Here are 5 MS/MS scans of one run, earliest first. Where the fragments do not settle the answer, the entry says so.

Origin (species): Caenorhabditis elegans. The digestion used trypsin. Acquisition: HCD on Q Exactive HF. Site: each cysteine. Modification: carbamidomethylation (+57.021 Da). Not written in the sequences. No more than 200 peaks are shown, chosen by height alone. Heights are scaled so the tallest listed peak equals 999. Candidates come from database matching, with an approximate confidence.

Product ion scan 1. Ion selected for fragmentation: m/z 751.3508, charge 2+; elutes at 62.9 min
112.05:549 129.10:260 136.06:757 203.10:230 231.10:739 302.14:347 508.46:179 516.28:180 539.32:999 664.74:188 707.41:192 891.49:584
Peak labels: y5 at 539.32, y7 +PA at 707.41, y9 +PS at 891.49, b2 +TE at 231.10, b3 +A at 302.14, y1-H2O at 129.10, y11-H3PO4^2 at 516.28, a2 at 203.10
Candidates, best first:
* TEAAAS[Phospho]PSPAPPTPK	90%
Formula: C62H101N16O25P | Mass error: +0.6 ppm | Matched intensity: 68% | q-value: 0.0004

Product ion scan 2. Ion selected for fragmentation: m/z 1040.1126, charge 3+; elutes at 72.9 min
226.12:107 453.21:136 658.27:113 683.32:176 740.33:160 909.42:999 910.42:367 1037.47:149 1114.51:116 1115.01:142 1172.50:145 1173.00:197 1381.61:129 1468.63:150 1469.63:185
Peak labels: y7 at 683.32, y9 +PE at 909.42, y10 +Q at 1037.47, y13 +SQE at 1381.61, y14 +S at 1468.63, y22^2 at 1172.50, b7-H2O at 658.27, internal PQ at 226.12, y9 iso1 at 910.42, y22^2 iso1 at 1173.00, y14 iso1 at 1469.63
Candidates, best first:
* EAEASTSVPQASS[Phospho]PDISSQEQPESSTSSSK	45%
* EAEASTSVPQAS[Phospho]SPDISSQEQPESSTSSSK	10%
* other	45%
The fragments leave the site open.

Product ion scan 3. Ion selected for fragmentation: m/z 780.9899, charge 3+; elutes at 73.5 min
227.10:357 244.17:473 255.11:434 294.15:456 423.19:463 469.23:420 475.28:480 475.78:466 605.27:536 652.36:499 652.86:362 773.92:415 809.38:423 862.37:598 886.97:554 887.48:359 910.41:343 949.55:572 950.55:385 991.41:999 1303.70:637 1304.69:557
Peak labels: y2 +M[Oxidation]K at 294.15, y3 +E at 423.19, y7 at 809.38, b5 at 605.27, b7 +QE at 862.37, b8 +E at 991.41
Candidates, best first:
* FRDADQEETTS[Phospho]ATDSAIEM[Oxidation]K	35%
* FRDADQEETT[Phospho]SATDSAIEM[Oxidation]K	35%
* FRDADQEET[Phospho]TSATDSAIEM[Oxidation]K	20%
The fragments leave the site open.

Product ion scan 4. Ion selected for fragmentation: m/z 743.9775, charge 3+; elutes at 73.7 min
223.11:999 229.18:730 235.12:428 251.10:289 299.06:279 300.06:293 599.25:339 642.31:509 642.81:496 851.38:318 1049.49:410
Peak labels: y11 at 1049.49, y13^2 +PH at 642.31, y17^2 at 851.38, b2 +SY at 251.10, a2 at 223.11, internal PH at 235.12, y13^2 iso1 at 642.81
Candidates, best first:
* SYT[Phospho]PTMADPHSDSSAASTAPR	40%
* SY[Phospho]TPTMADPHSDSSAASTAPR	15%
* other	45%
The fragments leave the site open.

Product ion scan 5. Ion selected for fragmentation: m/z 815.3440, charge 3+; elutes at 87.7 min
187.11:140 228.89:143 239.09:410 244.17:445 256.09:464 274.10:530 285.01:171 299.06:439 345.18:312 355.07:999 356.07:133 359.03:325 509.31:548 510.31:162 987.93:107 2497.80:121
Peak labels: y2 +PK at 244.17, y5 +PPA at 509.31, b3 +ASD at 274.10, b3-H2O at 256.09, y5 iso1 at 510.31
Candidates, best first:
* ASDVYGDEEDS[Phospho]PKDFAEPPAPK	40%
* ASDVY[Phospho]GDEEDSPKDFAEPPAPK	20%
* other	40%
The fragments leave the site open.